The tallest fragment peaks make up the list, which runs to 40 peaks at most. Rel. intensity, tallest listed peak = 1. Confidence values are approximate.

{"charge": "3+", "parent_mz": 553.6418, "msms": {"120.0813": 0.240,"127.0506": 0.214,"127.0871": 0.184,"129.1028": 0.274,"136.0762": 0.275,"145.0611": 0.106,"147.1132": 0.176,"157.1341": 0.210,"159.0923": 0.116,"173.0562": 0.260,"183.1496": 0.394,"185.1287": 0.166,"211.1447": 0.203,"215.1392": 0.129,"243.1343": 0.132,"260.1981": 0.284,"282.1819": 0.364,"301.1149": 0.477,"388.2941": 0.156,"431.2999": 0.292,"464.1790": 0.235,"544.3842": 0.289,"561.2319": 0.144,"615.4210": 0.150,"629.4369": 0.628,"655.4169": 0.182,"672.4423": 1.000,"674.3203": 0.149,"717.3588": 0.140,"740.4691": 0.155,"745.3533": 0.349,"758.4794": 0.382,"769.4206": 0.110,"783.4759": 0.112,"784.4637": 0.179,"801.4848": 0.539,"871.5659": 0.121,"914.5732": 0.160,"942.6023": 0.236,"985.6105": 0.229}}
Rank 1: GDQYPIALEGALK(+43.01)LK
Confidence in the match: fairly confident
Modified residues: carbamylation on K13; Elemental formula: C75H123N19O23; Monoisotopic mass: 1657.9039 Da; Matched intensity: 75%; Backbone bonds with an ion: 13 of 14; Measured neutral mass: 1657.904 Da; Order not fixed by the main ion series: G1-D2
Assignments: 672.44 [y6], 801.48 [y7], 301.11 [b3], 183.15 [int PI-CO], 282.18 [int PIA], 745.35 [b7], 431.30 [y3], 544.38 [y4], 260.20 [y2], 136.08 [Y immonium], 129.10 [y1-H2O], 173.06 [b2], 464.18 [b4], 985.61 [y9], 157.13 [int IA-CO], 211.14 [int PI], 655.42 [y6-NH3], 784.46 [y7-NH3], 147.11 [y1], 185.13 [int IA], 914.57 [y8], 615.42 [y5], 674.32 [b6], 561.23 [b5], 717.36 [a7], 243.13 [int LE], 215.14 [int LE-CO], 783.48 [y7-H2O], 145.06 [a2]

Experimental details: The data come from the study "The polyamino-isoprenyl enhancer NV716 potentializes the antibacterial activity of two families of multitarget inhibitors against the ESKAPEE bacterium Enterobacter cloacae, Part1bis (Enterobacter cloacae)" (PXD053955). Taxonomy: Enterobacter cloacae. Experimental condition: strain: ATCC 23355; material: cell lysate; extract: streptavidin enrichment of click-labelled proteins. Protein digestion was performed with trypsin. Which instrument? Q Exactive Plus. Peaks come from MaxQuant's processed lists, in which most multiply charged fragments are given as 1+.